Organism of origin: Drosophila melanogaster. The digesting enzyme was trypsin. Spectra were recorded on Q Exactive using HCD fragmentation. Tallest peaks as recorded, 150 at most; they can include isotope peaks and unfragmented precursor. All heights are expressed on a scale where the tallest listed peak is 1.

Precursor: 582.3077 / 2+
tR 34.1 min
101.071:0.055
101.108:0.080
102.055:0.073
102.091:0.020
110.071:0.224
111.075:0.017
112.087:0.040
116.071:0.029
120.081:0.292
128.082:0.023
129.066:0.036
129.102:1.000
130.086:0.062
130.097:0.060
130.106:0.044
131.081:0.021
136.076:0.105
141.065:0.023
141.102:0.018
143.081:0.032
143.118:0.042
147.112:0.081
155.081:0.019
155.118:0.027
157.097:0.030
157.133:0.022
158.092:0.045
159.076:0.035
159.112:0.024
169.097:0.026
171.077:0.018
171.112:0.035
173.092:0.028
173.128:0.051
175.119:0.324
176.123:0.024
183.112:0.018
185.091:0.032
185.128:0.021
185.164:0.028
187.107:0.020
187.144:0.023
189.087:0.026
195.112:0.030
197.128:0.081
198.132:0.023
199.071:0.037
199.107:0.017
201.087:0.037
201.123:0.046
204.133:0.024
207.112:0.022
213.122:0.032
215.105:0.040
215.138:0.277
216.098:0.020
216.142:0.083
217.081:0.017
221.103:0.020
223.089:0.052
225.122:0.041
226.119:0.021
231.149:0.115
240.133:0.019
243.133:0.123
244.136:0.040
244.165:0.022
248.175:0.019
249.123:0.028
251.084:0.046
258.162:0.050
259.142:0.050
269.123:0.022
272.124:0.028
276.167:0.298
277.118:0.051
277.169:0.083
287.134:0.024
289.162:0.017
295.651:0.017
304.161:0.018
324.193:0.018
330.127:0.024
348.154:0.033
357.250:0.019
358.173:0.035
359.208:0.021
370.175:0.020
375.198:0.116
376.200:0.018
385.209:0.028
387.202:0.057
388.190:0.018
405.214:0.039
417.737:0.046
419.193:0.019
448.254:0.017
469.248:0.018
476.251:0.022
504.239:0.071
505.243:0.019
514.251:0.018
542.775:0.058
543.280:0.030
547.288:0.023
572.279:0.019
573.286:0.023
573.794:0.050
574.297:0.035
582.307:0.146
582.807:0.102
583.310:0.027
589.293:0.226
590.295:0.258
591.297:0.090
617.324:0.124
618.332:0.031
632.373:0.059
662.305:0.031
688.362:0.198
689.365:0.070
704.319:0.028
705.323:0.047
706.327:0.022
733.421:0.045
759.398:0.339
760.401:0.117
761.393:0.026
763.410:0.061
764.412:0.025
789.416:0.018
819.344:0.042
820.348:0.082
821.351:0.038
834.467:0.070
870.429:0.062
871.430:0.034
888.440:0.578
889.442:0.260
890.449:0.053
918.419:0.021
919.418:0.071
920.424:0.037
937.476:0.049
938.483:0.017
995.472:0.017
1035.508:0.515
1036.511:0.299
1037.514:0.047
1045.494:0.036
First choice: KFEAALEAER
ID confidence: confident, 99%
Mods: none
Calculated monoisotopic mass: 1162.5982 Da
Explained intensity: 56%
Backbone bonds with an ion: 9 of 9
Observed mass: 1162.601 Da
Order not shown by the fragments: none
Marked peaks: 101.108 -> a1, 102.055 -> immonium E, 112.087 -> immonium R-NH3, 120.081 -> immonium F, 143.081 -> AA internal, 157.133 -> AL-CO internal, 158.092 -> y1-NH3, 173.092 -> EA-CO internal, 175.119 -> y1, 176.123 -> y1 M+1, 185.128 -> AL internal, 201.087 -> EA internal, 215.138 -> LE-CO internal, 216.142 -> LE-CO internal M+1, 225.122 -> LE-H2O internal, 243.133 -> LE internal, 244.136 -> LE internal M+1, 248.175 -> a2, 249.123 -> FE-CO internal, 258.162 -> b2-H2O, 259.142 -> b2-NH3, 272.124 -> EAA internal, 276.167 -> b2, 277.118 -> FE internal, 277.169 -> b2 M+1, 287.134 -> y2-NH3, 304.161 -> y2, 330.127 -> EAE internal, 348.154 -> FEA internal, 358.173 -> y3-NH3, 375.198 -> y3, 376.200 -> y3 M+1, 385.209 -> EAAL internal, 387.202 -> b3-H2O, 388.190 -> b3-NH3, 405.214 -> b3, 419.193 -> FEAA internal, 448.254 -> a4, 476.251 -> b4, 504.239 -> y4, 505.243 -> y4 M+1, 547.288 -> b5, 573.794 -> p-NH3++, 574.297 -> p-NH3++ M+1, 582.307 -> p++, 582.807 -> p++ M+1, 583.310 -> p++ M+2, 617.324 -> y5, 618.332 -> y5 M+1, 688.362 -> y6, 689.365 -> y6 M+1, 759.398 -> y7, 760.401 -> y7 M+1, 789.416 -> b7, 870.429 -> y8-H2O, 871.430 -> y8-H2O M+1, 888.440 -> y8, 889.442 -> y8 M+1, 890.449 -> y8 M+2, 1035.508 -> y9, 1036.511 -> y9 M+1, 1037.514 -> y9 M+2